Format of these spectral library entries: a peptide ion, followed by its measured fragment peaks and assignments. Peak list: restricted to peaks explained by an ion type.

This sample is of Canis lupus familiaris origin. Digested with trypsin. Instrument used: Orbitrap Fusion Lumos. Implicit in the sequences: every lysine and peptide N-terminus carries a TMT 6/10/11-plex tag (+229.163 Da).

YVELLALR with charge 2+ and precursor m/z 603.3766
136.075	12	imm(Y)
175.119	66	y1+
185.129	12	internal-LA
230.170	53	tag ion
271.177	13	y2-NH3+
365.238	16	a1+
393.234	29	b1+
492.301	16	b2+
585.410	27	y5+
621.345	62	b3+
714.454	15	y6+
734.429	100	b4+
813.519	36	y7+
847.513	63	b5+
918.552	43	b6+
Probability: 0.99

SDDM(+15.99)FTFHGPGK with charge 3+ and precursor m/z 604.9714
110.071	51	imm(H)
120.081	21	imm(F)
195.087	17	internal-HG
230.170	48	tag ion
362.719	12	y5++
376.276	39	y1+
432.230	5	b2+
433.297	17	y2+
436.254	7	y6++
530.350	63	y3+
547.257	34	b3+
551.302	6	y8-H2O++
587.371	100	y4+
630.292	10	b4-CH4SO+
694.292	16	b4+
724.432	18	y5+
777.363	14	b5-CH4SO+
813.367	6	a5+
841.362	6	b5+
871.504	7	y6+
878.411	14	b6-CH4SO+
942.408	16	b6+
1025.481	14	b7-CH4SO+
1089.482	6	b7+
Probability: 0.99

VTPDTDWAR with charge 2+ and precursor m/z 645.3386
158.092	11	y1-NH3+
159.091	33	imm(W)
175.119	43	y1+
229.130	7	y2-NH3+
230.170	75	tag ion
246.156	7	y2+
258.124	8	internal-WA
301.244	33	a1+
329.239	45	b1+
415.209	10	y3-NH3+
429.163	15	internal-PDTD
430.286	38	b2+
432.236	100	y3+
547.262	8	y4+
631.287	5	y5-NH3+
642.366	40	b4+
648.311	53	y5+
743.419	5	b5+
746.309	7	y6-NH3+
858.442	91	b6+
860.390	20	y7+
961.438	19	y8+
1044.518	10	b7+
1115.551	8	b8+
Probability: 0.99